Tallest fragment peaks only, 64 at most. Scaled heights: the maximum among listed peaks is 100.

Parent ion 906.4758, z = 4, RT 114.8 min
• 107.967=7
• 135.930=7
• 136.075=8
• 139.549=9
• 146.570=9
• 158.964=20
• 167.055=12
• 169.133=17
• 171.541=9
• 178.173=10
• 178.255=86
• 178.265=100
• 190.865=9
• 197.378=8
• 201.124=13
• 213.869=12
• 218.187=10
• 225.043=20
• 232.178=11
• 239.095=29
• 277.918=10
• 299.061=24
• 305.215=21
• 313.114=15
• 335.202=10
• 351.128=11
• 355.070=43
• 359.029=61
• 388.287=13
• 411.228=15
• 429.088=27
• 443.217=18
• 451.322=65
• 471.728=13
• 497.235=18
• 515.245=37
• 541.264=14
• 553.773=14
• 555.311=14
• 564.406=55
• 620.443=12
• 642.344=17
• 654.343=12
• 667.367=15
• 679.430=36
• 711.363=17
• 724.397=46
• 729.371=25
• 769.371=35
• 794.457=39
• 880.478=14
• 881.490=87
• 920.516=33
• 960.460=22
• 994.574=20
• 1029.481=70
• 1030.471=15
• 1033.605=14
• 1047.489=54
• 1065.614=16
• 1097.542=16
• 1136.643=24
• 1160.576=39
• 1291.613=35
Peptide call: [TMTpro]-SYSSSSGSLMPSLENLDLSQVAAISN[Deamidated]DLK[TMTpro] [firm, 99%]
PTMs: a TMTpro tag on the N-terminus, deamidation on N26 and a TMTpro tag on K29
Calculated monoisotopic mass: 3621.8581 Da
Precursor error: +4.4 ppm
Explained intensity: 43%
Cleavages seen: 15 of 28
Protein: Neurofilament light polypeptide (Nefl, P08551)
Position in protein: 56-84
Protein's organism: Mus musculus
Order taken from the database: S1-Y2, S5-G7, P11-V21
Fragment matches: 136.075 Imm-Y | 305.215 tag ion | 451.322 y1 | 541.264 int(PSLEN) | 555.311 b2 | 564.406 y2 | 642.344 b3 | 654.343 int(PSLENL) | 679.430 y3 | 711.363 b4-H2O | 729.371 b4 | 794.457 y4 | 881.490 y5 | 960.460 b7 | 994.574 y6 | 1029.481 b8-H2O | 1047.489 b8 | 1065.614 y7 | 1136.643 y8 | 1160.576 b9 | 1291.613 b10

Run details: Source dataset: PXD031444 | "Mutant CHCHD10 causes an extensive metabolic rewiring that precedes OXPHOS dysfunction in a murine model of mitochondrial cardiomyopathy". The sample under study is from Mus musculus. The peptides result from digestion with trypsin. Fragmentation: HCD; instrument: Orbitrap Fusion Lumos.